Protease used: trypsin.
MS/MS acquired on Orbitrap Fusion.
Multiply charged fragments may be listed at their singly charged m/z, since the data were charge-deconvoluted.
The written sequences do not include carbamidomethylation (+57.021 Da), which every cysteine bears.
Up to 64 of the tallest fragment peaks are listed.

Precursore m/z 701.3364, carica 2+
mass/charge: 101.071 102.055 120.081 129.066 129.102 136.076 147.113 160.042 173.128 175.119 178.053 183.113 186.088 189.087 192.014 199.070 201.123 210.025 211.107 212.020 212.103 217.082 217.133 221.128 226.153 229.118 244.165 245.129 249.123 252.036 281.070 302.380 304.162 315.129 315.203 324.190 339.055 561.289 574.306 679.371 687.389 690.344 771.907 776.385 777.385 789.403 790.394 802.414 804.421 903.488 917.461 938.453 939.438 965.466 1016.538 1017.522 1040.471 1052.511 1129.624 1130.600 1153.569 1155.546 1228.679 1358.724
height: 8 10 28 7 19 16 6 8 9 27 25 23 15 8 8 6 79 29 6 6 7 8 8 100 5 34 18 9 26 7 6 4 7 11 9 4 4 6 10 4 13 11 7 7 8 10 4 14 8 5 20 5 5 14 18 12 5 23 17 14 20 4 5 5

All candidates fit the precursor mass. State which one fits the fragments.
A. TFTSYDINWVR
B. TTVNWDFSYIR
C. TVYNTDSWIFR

It is A, TFTSYDINWVR.

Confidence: fairly confident, 90%
Interpreted peaks: imm F (120.081), imm Y (136.076), y1 (175.119), a2 (221.128), b2 (249.123), y4 (574.306), y5 (687.389), y6 (802.414), y7 (965.466), y8 (1052.511), y9 (1153.569)